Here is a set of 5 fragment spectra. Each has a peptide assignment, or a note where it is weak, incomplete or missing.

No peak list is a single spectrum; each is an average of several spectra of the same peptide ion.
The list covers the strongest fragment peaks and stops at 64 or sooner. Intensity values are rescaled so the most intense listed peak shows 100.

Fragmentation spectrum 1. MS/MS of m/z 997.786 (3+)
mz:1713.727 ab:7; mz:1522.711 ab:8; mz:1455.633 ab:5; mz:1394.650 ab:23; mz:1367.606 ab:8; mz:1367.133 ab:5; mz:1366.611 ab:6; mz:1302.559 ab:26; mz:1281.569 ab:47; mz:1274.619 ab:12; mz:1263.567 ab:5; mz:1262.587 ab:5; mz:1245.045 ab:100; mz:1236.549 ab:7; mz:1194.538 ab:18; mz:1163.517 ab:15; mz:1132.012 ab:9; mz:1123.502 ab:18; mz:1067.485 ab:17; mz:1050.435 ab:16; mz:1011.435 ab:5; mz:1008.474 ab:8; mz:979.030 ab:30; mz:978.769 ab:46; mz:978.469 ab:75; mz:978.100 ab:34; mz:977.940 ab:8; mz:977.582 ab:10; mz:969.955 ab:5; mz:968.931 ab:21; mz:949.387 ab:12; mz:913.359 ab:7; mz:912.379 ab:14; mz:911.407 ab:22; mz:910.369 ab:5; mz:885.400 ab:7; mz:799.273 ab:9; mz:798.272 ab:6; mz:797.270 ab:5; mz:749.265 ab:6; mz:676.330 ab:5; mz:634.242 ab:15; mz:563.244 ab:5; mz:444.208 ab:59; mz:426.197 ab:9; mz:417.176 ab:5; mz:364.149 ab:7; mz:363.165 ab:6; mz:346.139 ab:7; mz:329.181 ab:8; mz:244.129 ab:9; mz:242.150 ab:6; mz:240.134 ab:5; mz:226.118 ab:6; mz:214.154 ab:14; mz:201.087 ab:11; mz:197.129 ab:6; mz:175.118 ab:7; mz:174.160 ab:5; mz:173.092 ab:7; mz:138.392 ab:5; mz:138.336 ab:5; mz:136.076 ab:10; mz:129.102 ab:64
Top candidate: AEKDPEEGGMRPNQMVLTSIDC(cam)PTCGR
Match confidence: 60%
Marked peaks:
mz:1713.727 ab:7 = unassigned; mz:1522.711 ab:8 = unassigned; mz:1455.633 ab:5 = unassigned; mz:1394.650 ab:23 = unassigned; mz:1367.606 ab:8 = unassigned; mz:1367.133 ab:5 = unassigned; mz:1366.611 ab:6 = unassigned; mz:1302.559 ab:26 = unassigned; mz:1281.569 ab:47 = unassigned; mz:1274.619 ab:12 = unassigned; mz:1263.567 ab:5 = unassigned; mz:1262.587 ab:5 = unassigned; mz:1245.045 ab:100 = unassigned; mz:1236.549 ab:7 = unassigned; mz:1194.538 ab:18 = unassigned; mz:1163.517 ab:15 = unassigned; mz:1132.012 ab:9 = unassigned; mz:1123.502 ab:18 = unassigned; mz:1067.485 ab:17 = unassigned; mz:1050.435 ab:16 = unassigned; mz:1011.435 ab:5 = unassigned; mz:1008.474 ab:8 = unassigned; mz:979.030 ab:30 = unassigned; mz:978.769 ab:46 = unassigned; mz:978.469 ab:75 = unassigned; mz:978.100 ab:34 = unassigned; mz:977.940 ab:8 = unassigned; mz:977.582 ab:10 = unassigned; mz:969.955 ab:5 = unassigned; mz:968.931 ab:21 = unassigned; mz:949.387 ab:12 = unassigned; mz:913.359 ab:7 = unassigned; mz:912.379 ab:14 = unassigned; mz:911.407 ab:22 = unassigned; mz:910.369 ab:5 = unassigned; mz:885.400 ab:7 = b(16)++; mz:799.273 ab:9 = unassigned; mz:798.272 ab:6 = unassigned; mz:797.270 ab:5 = unassigned; mz:749.265 ab:6 = unassigned; mz:676.330 ab:5 = unassigned; mz:634.242 ab:15 = unassigned; mz:563.244 ab:5 = unassigned; mz:444.208 ab:59 = b(4); mz:426.197 ab:9 = b(4)-H2O; mz:417.176 ab:5 = unassigned; mz:364.149 ab:7 = unassigned; mz:363.165 ab:6 = unassigned; mz:346.139 ab:7 = unassigned; mz:329.181 ab:8 = b(3); mz:244.129 ab:9 = unassigned; mz:242.150 ab:6 = unassigned; mz:240.134 ab:5 = unassigned; mz:226.118 ab:6 = unassigned; mz:214.154 ab:14 = unassigned; mz:201.087 ab:11 = b(2); mz:197.129 ab:6 = unassigned; mz:175.118 ab:7 = y(1); mz:174.160 ab:5 = unassigned; mz:173.092 ab:7 = a(2); mz:138.392 ab:5 = unassigned; mz:138.336 ab:5 = unassigned; mz:136.076 ab:10 = unassigned; mz:129.102 ab:64 = unassigned

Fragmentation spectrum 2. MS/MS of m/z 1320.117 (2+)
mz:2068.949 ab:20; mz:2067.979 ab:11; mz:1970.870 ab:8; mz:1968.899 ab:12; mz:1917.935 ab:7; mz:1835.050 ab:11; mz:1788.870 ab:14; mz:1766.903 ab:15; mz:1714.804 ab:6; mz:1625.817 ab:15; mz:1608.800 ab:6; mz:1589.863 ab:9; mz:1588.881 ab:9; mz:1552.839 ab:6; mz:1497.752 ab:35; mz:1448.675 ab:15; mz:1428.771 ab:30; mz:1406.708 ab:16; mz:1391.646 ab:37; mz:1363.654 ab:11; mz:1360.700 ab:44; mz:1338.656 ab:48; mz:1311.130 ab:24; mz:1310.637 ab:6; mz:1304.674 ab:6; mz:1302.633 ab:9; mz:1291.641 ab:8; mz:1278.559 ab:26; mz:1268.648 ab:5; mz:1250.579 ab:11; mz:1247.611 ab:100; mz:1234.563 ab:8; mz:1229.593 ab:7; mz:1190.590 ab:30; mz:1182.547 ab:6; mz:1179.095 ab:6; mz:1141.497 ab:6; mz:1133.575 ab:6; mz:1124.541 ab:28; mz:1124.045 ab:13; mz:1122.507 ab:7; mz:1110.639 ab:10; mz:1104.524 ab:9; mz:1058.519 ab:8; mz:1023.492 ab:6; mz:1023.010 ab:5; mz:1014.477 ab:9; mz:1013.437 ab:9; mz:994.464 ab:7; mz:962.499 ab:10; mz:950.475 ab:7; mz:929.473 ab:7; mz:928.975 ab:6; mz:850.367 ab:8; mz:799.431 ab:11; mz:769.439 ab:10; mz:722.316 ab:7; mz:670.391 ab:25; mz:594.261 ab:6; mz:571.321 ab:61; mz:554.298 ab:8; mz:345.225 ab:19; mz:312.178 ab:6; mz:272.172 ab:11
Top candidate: YLDMAQQ(deam)YQHLGPMYEVPEGLR
Match confidence: 90%
Marked peaks:
mz:2068.949 ab:20 = unassigned; mz:2067.979 ab:11 = unassigned; mz:1970.870 ab:8 = unassigned; mz:1968.899 ab:12 = unassigned; mz:1917.935 ab:7 = y(16); mz:1835.050 ab:11 = unassigned; mz:1788.870 ab:14 = y(15); mz:1766.903 ab:15 = unassigned; mz:1714.804 ab:6 = unassigned; mz:1625.817 ab:15 = y(14); mz:1608.800 ab:6 = y(14)-NH3; mz:1589.863 ab:9 = unassigned; mz:1588.881 ab:9 = unassigned; mz:1552.839 ab:6 = unassigned; mz:1497.752 ab:35 = y(13); mz:1448.675 ab:15 = unassigned; mz:1428.771 ab:30 = unassigned; mz:1406.708 ab:16 = unassigned; mz:1391.646 ab:37 = unassigned; mz:1363.654 ab:11 = unassigned; mz:1360.700 ab:44 = y(12); mz:1338.656 ab:48 = unassigned; mz:1311.130 ab:24 = parent-H2O++; mz:1310.637 ab:6 = unassigned; mz:1304.674 ab:6 = unassigned; mz:1302.633 ab:9 = unassigned; mz:1291.641 ab:8 = unassigned; mz:1278.559 ab:26 = unassigned; mz:1268.648 ab:5 = unassigned; mz:1250.579 ab:11 = unassigned; mz:1247.611 ab:100 = y(11); mz:1234.563 ab:8 = unassigned; mz:1229.593 ab:7 = y(11)-H2O; mz:1190.590 ab:30 = y(10); mz:1182.547 ab:6 = unassigned; mz:1179.095 ab:6 = unassigned; mz:1141.497 ab:6 = unassigned; mz:1133.575 ab:6 = unassigned; mz:1124.541 ab:28 = y(19)++; mz:1124.045 ab:13 = unassigned; mz:1122.507 ab:7 = unassigned; mz:1110.639 ab:10 = unassigned; mz:1104.524 ab:9 = unassigned; mz:1058.519 ab:8 = unassigned; mz:1023.492 ab:6 = y(17)++; mz:1023.010 ab:5 = unassigned; mz:1014.477 ab:9 = y(17)-H2O++; mz:1013.437 ab:9 = unassigned; mz:994.464 ab:7 = unassigned; mz:962.499 ab:10 = y(8); mz:950.475 ab:7 = unassigned; mz:929.473 ab:7 = unassigned; mz:928.975 ab:6 = unassigned; mz:850.367 ab:8 = unassigned; mz:799.431 ab:11 = y(7); mz:769.439 ab:10 = unassigned; mz:722.316 ab:7 = b(6); mz:670.391 ab:25 = y(6); mz:594.261 ab:6 = b(5); mz:571.321 ab:61 = y(5); mz:554.298 ab:8 = y(5)-NH3; mz:345.225 ab:19 = y(3); mz:312.178 ab:6 = unassigned; mz:272.172 ab:11 = unassigned

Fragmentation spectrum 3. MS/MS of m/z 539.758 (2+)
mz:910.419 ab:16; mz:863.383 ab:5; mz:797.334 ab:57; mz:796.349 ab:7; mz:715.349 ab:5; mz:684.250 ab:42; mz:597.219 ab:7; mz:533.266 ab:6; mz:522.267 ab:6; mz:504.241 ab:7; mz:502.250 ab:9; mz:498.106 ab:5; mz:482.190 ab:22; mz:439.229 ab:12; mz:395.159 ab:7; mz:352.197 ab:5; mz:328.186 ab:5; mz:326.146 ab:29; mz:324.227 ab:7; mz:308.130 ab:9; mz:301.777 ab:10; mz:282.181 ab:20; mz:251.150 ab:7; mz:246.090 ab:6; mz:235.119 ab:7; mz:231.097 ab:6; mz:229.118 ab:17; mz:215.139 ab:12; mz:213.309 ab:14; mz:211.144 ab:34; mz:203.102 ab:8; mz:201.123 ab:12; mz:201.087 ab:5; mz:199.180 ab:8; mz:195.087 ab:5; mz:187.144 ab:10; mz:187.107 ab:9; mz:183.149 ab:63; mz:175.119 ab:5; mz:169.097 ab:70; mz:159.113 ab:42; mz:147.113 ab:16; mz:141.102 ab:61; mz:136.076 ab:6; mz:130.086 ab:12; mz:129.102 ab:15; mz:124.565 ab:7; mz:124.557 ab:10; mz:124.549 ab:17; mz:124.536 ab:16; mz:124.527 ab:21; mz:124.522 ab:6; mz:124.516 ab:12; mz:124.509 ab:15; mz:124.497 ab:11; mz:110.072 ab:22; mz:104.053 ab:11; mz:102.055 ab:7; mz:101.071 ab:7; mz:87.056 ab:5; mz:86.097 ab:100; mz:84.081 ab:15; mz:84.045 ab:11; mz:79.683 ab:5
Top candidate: APILSDSSC(cm)K
Match confidence: 99%
Marked peaks:
mz:910.419 ab:16 = y(8); mz:863.383 ab:5 = unassigned; mz:797.334 ab:57 = y(7); mz:796.349 ab:7 = unassigned; mz:715.349 ab:5 = unassigned; mz:684.250 ab:42 = y(6); mz:597.219 ab:7 = y(5); mz:533.266 ab:6 = unassigned; mz:522.267 ab:6 = unassigned; mz:504.241 ab:7 = y(9)++; mz:502.250 ab:9 = unassigned; mz:498.106 ab:5 = unassigned; mz:482.190 ab:22 = y(4); mz:439.229 ab:12 = unassigned; mz:395.159 ab:7 = y(3); mz:352.197 ab:5 = unassigned; mz:328.186 ab:5 = unassigned; mz:326.146 ab:29 = unassigned; mz:324.227 ab:7 = int. PIL; mz:308.130 ab:9 = y(2); mz:301.777 ab:10 = unassigned; mz:282.181 ab:20 = b(3); mz:251.150 ab:7 = unassigned; mz:246.090 ab:6 = unassigned; mz:235.119 ab:7 = unassigned; mz:231.097 ab:6 = unassigned; mz:229.118 ab:17 = unassigned; mz:215.139 ab:12 = unassigned; mz:213.309 ab:14 = unassigned; mz:211.144 ab:34 = int. PI; mz:203.102 ab:8 = unassigned; mz:201.123 ab:12 = int. LS; mz:201.087 ab:5 = unassigned; mz:199.180 ab:8 = unassigned; mz:195.087 ab:5 = unassigned; mz:187.144 ab:10 = unassigned; mz:187.107 ab:9 = unassigned; mz:183.149 ab:63 = int. PI-CO; mz:175.119 ab:5 = unassigned; mz:169.097 ab:70 = b(2); mz:159.113 ab:42 = unassigned; mz:147.113 ab:16 = y(1); mz:141.102 ab:61 = a(2); mz:136.076 ab:6 = unassigned; mz:130.086 ab:12 = y(1)-NH3; mz:129.102 ab:15 = y(1)-H2O; mz:124.565 ab:7 = unassigned; mz:124.557 ab:10 = unassigned; mz:124.549 ab:17 = unassigned; mz:124.536 ab:16 = unassigned; mz:124.527 ab:21 = unassigned; mz:124.522 ab:6 = unassigned; mz:124.516 ab:12 = unassigned; mz:124.509 ab:15 = unassigned; mz:124.497 ab:11 = unassigned; mz:110.072 ab:22 = unassigned; mz:104.053 ab:11 = unassigned; mz:102.055 ab:7 = unassigned; mz:101.071 ab:7 = unassigned; mz:87.056 ab:5 = unassigned; mz:86.097 ab:100 = imm. L/I; mz:84.081 ab:15 = imm. K-NH3; mz:84.045 ab:11 = unassigned; mz:79.683 ab:5 = unassigned

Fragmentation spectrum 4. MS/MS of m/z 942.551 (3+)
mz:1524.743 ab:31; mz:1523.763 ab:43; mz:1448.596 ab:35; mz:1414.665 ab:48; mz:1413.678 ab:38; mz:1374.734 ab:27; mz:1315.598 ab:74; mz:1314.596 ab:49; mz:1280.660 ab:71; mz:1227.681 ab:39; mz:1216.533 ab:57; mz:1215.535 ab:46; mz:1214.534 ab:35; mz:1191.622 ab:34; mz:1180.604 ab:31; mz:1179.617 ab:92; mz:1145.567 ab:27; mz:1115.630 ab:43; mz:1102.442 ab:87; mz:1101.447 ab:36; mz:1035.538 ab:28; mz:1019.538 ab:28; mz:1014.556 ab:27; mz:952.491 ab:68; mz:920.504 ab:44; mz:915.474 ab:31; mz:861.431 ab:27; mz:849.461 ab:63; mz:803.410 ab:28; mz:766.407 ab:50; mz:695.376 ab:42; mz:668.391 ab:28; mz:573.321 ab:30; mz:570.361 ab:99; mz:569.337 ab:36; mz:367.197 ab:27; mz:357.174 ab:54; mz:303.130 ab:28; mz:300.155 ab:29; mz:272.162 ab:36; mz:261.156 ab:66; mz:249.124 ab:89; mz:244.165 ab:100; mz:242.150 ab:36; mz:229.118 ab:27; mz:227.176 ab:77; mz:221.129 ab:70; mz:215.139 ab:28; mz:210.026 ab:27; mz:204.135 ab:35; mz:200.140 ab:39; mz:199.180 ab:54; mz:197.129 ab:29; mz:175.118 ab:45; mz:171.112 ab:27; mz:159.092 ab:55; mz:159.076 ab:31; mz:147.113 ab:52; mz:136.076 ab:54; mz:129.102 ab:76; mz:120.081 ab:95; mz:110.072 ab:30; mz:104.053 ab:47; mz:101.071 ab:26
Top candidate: ILLSAAITVNDKLVFITDTVQPVINK
Match confidence: 60%
Marked peaks:
mz:1524.743 ab:31 = unassigned; mz:1523.763 ab:43 = unassigned; mz:1448.596 ab:35 = unassigned; mz:1414.665 ab:48 = unassigned; mz:1413.678 ab:38 = unassigned; mz:1374.734 ab:27 = unassigned; mz:1315.598 ab:74 = unassigned; mz:1314.596 ab:49 = unassigned; mz:1280.660 ab:71 = unassigned; mz:1227.681 ab:39 = y(11); mz:1216.533 ab:57 = unassigned; mz:1215.535 ab:46 = unassigned; mz:1214.534 ab:35 = unassigned; mz:1191.622 ab:34 = unassigned; mz:1180.604 ab:31 = unassigned; mz:1179.617 ab:92 = unassigned; mz:1145.567 ab:27 = unassigned; mz:1115.630 ab:43 = unassigned; mz:1102.442 ab:87 = unassigned; mz:1101.447 ab:36 = unassigned; mz:1035.538 ab:28 = unassigned; mz:1019.538 ab:28 = unassigned; mz:1014.556 ab:27 = unassigned; mz:952.491 ab:68 = unassigned; mz:920.504 ab:44 = unassigned; mz:915.474 ab:31 = unassigned; mz:861.431 ab:27 = unassigned; mz:849.461 ab:63 = unassigned; mz:803.410 ab:28 = unassigned; mz:766.407 ab:50 = unassigned; mz:695.376 ab:42 = unassigned; mz:668.391 ab:28 = b(13)-NH3++; mz:573.321 ab:30 = unassigned; mz:570.361 ab:99 = y(5); mz:569.337 ab:36 = unassigned; mz:367.197 ab:27 = unassigned; mz:357.174 ab:54 = unassigned; mz:303.130 ab:28 = unassigned; mz:300.155 ab:29 = unassigned; mz:272.162 ab:36 = unassigned; mz:261.156 ab:66 = y(2); mz:249.124 ab:89 = unassigned; mz:244.165 ab:100 = unassigned; mz:242.150 ab:36 = unassigned; mz:229.118 ab:27 = unassigned; mz:227.176 ab:77 = b(2); mz:221.129 ab:70 = unassigned; mz:215.139 ab:28 = unassigned; mz:210.026 ab:27 = unassigned; mz:204.135 ab:35 = unassigned; mz:200.140 ab:39 = unassigned; mz:199.180 ab:54 = a(2); mz:197.129 ab:29 = unassigned; mz:175.118 ab:45 = unassigned; mz:171.112 ab:27 = unassigned; mz:159.092 ab:55 = unassigned; mz:159.076 ab:31 = unassigned; mz:147.113 ab:52 = y(1); mz:136.076 ab:54 = unassigned; mz:129.102 ab:76 = y(1)-H2O; mz:120.081 ab:95 = imm. F; mz:110.072 ab:30 = unassigned; mz:104.053 ab:47 = unassigned; mz:101.071 ab:26 = imm. Q

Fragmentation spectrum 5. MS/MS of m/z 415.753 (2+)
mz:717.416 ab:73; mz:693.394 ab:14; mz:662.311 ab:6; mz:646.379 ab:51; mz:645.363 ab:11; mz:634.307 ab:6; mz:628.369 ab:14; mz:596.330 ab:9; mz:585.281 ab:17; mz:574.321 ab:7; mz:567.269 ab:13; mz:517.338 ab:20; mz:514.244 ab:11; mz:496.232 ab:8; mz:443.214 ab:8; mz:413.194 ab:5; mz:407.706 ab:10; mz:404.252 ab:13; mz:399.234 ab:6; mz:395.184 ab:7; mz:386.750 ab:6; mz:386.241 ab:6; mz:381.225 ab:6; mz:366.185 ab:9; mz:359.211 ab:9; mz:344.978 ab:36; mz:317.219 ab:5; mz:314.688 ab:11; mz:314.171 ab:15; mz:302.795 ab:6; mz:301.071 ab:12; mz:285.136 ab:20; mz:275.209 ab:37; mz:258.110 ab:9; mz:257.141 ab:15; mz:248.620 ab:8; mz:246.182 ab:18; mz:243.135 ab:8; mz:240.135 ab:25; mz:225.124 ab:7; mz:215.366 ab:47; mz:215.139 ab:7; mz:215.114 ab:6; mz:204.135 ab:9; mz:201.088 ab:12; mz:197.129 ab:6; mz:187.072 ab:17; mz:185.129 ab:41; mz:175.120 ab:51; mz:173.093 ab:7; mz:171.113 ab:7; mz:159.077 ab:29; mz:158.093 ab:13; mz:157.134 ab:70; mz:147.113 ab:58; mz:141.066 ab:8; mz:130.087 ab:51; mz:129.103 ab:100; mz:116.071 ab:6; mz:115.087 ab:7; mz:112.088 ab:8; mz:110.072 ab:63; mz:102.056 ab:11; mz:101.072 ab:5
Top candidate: LAELEKK
Match confidence: 45%
Lower-ranked matches: IAELSAVK (45%)
Marked peaks under the best match:
mz:717.416 ab:73 = y(6); mz:693.394 ab:14 = unassigned; mz:662.311 ab:6 = unassigned; mz:646.379 ab:51 = y(5); mz:645.363 ab:11 = unassigned; mz:634.307 ab:6 = unassigned; mz:628.369 ab:14 = y(5)-H2O; mz:596.330 ab:9 = unassigned; mz:585.281 ab:17 = unassigned; mz:574.321 ab:7 = unassigned; mz:567.269 ab:13 = unassigned; mz:517.338 ab:20 = y(4); mz:514.244 ab:11 = unassigned; mz:496.232 ab:8 = unassigned; mz:443.214 ab:8 = int. AELE; mz:413.194 ab:5 = unassigned; mz:407.706 ab:10 = unassigned; mz:404.252 ab:13 = y(3); mz:399.234 ab:6 = unassigned; mz:395.184 ab:7 = unassigned; mz:386.750 ab:6 = unassigned; mz:386.241 ab:6 = y(3)-H2O; mz:381.225 ab:6 = unassigned; mz:366.185 ab:9 = unassigned; mz:359.211 ab:9 = y(6)++; mz:344.978 ab:36 = unassigned; mz:317.219 ab:5 = unassigned; mz:314.688 ab:11 = y(5)-H2O++; mz:314.171 ab:15 = b(3); mz:302.795 ab:6 = unassigned; mz:301.071 ab:12 = unassigned; mz:285.136 ab:20 = unassigned; mz:275.209 ab:37 = y(2); mz:258.110 ab:9 = unassigned; mz:257.141 ab:15 = unassigned; mz:248.620 ab:8 = unassigned; mz:246.182 ab:18 = unassigned; mz:243.135 ab:8 = unassigned; mz:240.135 ab:25 = unassigned; mz:225.124 ab:7 = unassigned; mz:215.366 ab:47 = unassigned; mz:215.139 ab:7 = unassigned; mz:215.114 ab:6 = unassigned; mz:204.135 ab:9 = unassigned; mz:201.088 ab:12 = unassigned; mz:197.129 ab:6 = unassigned; mz:187.072 ab:17 = unassigned; mz:185.129 ab:41 = b(2); mz:175.120 ab:51 = unassigned; mz:173.093 ab:7 = unassigned; mz:171.113 ab:7 = unassigned; mz:159.077 ab:29 = unassigned; mz:158.093 ab:13 = unassigned; mz:157.134 ab:70 = a(2); mz:147.113 ab:58 = y(1); mz:141.066 ab:8 = unassigned; mz:130.087 ab:51 = y(1)-NH3; mz:129.103 ab:100 = y(1)-H2O; mz:116.071 ab:6 = unassigned; mz:115.087 ab:7 = unassigned; mz:112.088 ab:8 = unassigned; mz:110.072 ab:63 = unassigned; mz:102.056 ab:11 = imm. E; mz:101.072 ab:5 = unassigned

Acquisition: In terms of species, the sample is from Escherichia coli. The experiment used HCD for fragmentation.